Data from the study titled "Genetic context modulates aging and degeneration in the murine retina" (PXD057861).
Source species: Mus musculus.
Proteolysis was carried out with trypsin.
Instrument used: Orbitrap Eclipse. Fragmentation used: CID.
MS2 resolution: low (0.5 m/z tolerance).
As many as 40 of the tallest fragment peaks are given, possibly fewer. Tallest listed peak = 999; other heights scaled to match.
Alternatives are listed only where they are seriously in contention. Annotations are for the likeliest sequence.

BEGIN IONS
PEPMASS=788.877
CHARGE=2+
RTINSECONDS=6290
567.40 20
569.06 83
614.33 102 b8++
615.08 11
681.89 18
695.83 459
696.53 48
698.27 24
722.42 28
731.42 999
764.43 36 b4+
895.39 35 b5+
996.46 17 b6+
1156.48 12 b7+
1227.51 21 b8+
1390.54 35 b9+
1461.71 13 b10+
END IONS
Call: [TMTpro]-SSWVMTC[Carbamidomethyl]AYAP (90%)
Precursor neutral mass: 1575.739 Da
Termini: one end was not made by the enzyme
Residues the ladder does not order: S1-V4